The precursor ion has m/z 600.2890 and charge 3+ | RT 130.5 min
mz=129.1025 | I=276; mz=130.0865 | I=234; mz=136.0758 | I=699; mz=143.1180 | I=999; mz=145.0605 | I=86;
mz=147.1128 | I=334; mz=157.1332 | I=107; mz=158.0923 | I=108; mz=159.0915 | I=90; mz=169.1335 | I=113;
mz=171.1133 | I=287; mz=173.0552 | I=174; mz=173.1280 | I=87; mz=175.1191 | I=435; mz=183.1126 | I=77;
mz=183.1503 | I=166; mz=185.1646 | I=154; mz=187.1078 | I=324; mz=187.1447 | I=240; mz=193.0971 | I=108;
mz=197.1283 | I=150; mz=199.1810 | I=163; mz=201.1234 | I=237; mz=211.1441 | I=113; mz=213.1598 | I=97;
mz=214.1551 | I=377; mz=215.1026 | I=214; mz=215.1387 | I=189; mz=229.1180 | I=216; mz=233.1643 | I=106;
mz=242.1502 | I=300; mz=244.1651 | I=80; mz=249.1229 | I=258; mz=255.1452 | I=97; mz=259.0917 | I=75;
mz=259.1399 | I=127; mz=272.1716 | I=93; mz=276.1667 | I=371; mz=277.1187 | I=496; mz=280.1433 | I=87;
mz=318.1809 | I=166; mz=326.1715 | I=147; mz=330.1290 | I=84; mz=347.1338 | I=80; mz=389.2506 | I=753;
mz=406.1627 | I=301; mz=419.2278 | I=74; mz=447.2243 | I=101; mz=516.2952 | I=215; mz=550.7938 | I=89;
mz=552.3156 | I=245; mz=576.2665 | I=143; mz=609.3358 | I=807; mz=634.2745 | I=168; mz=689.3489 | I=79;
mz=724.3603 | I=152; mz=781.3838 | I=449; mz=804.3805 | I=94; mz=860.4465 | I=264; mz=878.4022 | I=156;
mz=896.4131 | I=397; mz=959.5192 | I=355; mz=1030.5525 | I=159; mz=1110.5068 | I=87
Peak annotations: y1 175.1191, y2 276.1667, y3 389.2506, y4 552.3156, y5 609.3358, y6 724.3603, y7 781.3838, y8 896.4131, y10 1110.5068, b2 171.1133, b3 318.1809, b4 447.2243, b5 576.2665, b6 689.3489, b7 804.3805, y1-17 158.0923, y2-17 259.1399, y8-18 878.4022, a2 143.1180, a4 419.2278, internal DG-28 145.0605, internal DG 173.0552, internal DV-28 187.1078, internal IT-28 187.1447, internal IT-18 197.1283, internal LD-28 201.1234, internal DV 215.1026, internal IT 215.1387, internal LD 229.1180, internal FE-28 249.1229, internal EE 259.0917, internal FE 277.1187, internal DVD 330.1290, internal FEE 406.1627, Y immonium 136.0758
Leading candidate: AVFEELDVDGDGYITR
Confidence: very strong, 99%
Modifications: none
Theoretical neutral mass: 1797.8421 Da
Mass error: +1.7 ppm
Share of listed intensity explained: 67%
Bonds covered: 14 of 15
Protein match: EF-hand domain-containing protein (cal-5, Q18136)
Location: 94-109
Measured neutral mass: 1797.845 Da

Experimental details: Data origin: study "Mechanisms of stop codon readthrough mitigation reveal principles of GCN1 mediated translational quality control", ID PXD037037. The study's record names Caenorhabditis elegans and Homo sapiens. The proteins underwent trypsin digestion. Fragment spectra were generated by HCD and measured on Q Exactive HF.